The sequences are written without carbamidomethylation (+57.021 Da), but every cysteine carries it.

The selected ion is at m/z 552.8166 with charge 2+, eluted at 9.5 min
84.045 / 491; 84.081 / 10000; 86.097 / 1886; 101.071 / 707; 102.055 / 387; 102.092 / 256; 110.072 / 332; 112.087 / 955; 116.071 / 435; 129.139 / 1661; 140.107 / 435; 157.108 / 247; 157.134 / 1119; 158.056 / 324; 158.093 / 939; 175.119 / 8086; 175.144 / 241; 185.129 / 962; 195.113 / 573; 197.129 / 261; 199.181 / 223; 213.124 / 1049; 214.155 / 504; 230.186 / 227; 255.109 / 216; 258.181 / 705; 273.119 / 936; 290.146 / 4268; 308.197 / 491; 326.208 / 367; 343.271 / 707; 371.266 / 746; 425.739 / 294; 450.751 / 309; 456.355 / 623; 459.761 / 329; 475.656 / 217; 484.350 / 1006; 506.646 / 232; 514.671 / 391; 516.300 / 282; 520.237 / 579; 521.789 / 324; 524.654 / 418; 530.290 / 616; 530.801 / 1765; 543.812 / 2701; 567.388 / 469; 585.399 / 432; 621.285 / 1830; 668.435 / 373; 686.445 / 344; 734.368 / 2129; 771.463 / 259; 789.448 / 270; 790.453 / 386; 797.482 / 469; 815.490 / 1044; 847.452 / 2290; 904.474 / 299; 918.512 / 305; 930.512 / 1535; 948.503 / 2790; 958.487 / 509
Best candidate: (me2)-KTILTTEDR, 0.85 or anything else, 0.15
Modified residues: dimethylation on the N-terminus
Elemental formula: C47H85N13O17
Theoretical neutral mass: 1103.6186 Da
Mass error: +0.0 ppm
Explained intensity: 78%
Source protein: Flavin-containing monooxygenase 5 (Fmo5, P97872)
Residues: 486-494
Measured neutral mass: 1103.619 Da
Assignments: {"84.081": "imm(K-NH3)", "175.119": "y1", "290.146": "y2", "948.503": "y8", "543.812": "parent-H2O^2", "847.452": "y7", "734.368": "y6", "86.097": "imm(L/I)", "621.285": "y5", "129.139": "a1", "930.512": "b8", "157.134": "b1", "815.490": "b7", "484.350": "b4", "112.087": "imm(R-NH3)", "158.093": "y1-NH3", "273.119": "y2-NH3", "371.266": "b3", "343.271": "a3", "258.181": "b2", "456.355": "a4", "520.237": "y4", "84.045": "imm(E-H2O)", "567.388": "b5-H2O", "797.482": "b7-H2O", "585.399": "b5", "102.055": "imm(E)", "668.435": "b6-H2O", "686.445": "b6", "157.108": "y1-H2O", "230.186": "a2"}

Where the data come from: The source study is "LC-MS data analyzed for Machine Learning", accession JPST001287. The sample originates from Mus musculus. Sample conditions: strain: C57BL/6; material: liver; health: healthy adult male; extract: tryptic and Lys-C peptides; mix: light and heavy dimethyl-labelled liver digest 1:1. Proteolysis was carried out with trypsin. The data come from Q Exactive.